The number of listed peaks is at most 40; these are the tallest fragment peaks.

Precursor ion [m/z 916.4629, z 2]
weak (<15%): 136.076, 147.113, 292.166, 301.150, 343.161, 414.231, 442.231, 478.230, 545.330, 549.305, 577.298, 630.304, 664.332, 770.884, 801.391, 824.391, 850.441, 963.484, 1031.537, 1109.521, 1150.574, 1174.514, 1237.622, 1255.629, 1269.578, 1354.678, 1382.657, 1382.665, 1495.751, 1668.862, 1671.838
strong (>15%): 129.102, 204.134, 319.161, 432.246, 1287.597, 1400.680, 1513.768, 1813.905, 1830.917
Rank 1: YKGEVSHDGSNLIIN(+0.98)GK [high]
Theoretical neutral mass: 1830.9112 Da | Mass error: +0.0 ppm | Measured neutral mass: 1830.911 Da
Assigned peaks:
- 129.102: y1-18
- 136.076: imm Y
- 147.113: y1
- 204.134: y2
- 292.166: b2
- 301.150: y3-18
- 319.161: y3
- 432.246: y4
- 478.230: b4
- 545.330: y5
- 549.305: a5
- 577.298: b5
- 664.332: b6
- 770.884: y15(2+)
- 801.391: b7
- 1031.537: y10
- 1174.514: b11
- 1237.622: y12-18
- 1255.629: y12
- 1269.578: b12-18
- 1287.597: b12
- 1382.665: b13-18
- 1400.680: b13
- 1495.751: b14-18
- 1513.768: b14
- 1668.862: y16

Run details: The peptides result from digestion with trypsin.